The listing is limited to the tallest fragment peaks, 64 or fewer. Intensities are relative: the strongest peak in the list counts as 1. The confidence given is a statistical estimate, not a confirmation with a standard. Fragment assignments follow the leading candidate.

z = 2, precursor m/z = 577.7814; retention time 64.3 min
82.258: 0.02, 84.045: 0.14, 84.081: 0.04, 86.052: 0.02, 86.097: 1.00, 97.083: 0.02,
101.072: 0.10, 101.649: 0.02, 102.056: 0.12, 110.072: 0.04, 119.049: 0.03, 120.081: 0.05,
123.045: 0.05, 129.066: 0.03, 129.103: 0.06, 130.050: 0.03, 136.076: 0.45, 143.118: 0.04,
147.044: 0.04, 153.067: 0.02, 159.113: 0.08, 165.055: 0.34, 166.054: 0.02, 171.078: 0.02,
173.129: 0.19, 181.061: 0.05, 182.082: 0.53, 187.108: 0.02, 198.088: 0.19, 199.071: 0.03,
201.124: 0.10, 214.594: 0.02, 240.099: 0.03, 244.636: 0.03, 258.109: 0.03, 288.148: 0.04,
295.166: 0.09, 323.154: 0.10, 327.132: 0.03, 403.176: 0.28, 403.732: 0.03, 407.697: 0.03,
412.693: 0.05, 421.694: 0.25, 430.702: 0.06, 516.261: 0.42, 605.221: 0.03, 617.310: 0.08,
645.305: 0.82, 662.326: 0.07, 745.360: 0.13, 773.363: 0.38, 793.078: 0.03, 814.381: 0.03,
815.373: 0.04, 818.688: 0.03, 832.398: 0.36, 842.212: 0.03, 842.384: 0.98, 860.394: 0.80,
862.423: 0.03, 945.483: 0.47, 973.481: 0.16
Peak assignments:
  84.05 imm E-H2O
  86.10 imm L/I
  101.07 imm Q
  102.06 imm E
  136.08 imm Y
  173.13 SL-CO internal
  182.08 y1
  201.12 SL internal
  240.10 EQ-H2O internal
  258.11 EQ internal
  288.15 b2
  295.17 y2
  323.15 b5++
  403.18 b3
  421.69 b7-H2O++
  430.70 b7++
  516.26 b4
  617.31 a5
  645.31 b5
  773.36 b6
  832.40 a7
  842.38 b7-H2O
  860.39 b7
  945.48 a8
  973.48 b8
Rank 1: RMDIEQSLY, 0.99
Elemental formula: C49H79N13O17S
Calculated mass: 1153.5438 Da
Precursor error: +3.9 ppm
Share of listed intensity explained: 81%
Bonds covered: 7 of 8
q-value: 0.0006
Protein match: SWI/SNF-related matrix-associated actin-dependent regulator of chromatin subfamily A member 1 (SMARCA1, P28370)
Residues: 707-715
Precursor neutral mass: 1153.548 Da

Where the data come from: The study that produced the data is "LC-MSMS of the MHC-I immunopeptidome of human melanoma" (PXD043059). The sample was sourced from Homo sapiens. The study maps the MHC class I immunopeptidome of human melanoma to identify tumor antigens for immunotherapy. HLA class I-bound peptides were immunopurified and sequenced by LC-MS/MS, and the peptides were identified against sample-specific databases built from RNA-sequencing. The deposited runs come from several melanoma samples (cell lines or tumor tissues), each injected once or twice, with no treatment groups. The sample: extract: MHC class I immunoprecipitated peptides. Protease: none. What were the spectra measured on? orbitrap.